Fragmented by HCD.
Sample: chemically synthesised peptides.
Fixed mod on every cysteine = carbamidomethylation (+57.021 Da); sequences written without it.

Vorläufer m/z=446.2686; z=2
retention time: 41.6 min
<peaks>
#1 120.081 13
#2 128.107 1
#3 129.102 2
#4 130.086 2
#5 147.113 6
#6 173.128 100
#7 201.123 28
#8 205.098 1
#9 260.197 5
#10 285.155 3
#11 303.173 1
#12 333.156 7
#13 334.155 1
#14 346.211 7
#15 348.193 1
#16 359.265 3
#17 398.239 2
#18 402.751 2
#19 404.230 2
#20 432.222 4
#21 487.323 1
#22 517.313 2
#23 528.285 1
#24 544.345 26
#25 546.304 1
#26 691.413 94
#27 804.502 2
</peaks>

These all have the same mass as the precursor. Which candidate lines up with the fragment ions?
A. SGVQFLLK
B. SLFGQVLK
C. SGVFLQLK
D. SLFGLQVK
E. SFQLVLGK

Candidate B.

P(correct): 99%
Fragment ions: 173.128 -> a2; 691.413 -> y6; 201.123 -> b2; 544.345 -> y5; 120.081 -> imm. F; 346.211 -> y6 2+; 333.156 -> int FGQ; 147.113 -> y1; 260.197 -> y2; 432.222 -> int FGQV; 359.265 -> y3; 285.155 -> int GQV; 130.086 -> y1-NH3; 402.751 -> y7 2+; 804.502 -> y7; 398.239 -> int GQVL; 129.102 -> y1-H2O; 348.193 -> b3; 487.323 -> y4; 205.098 -> int FG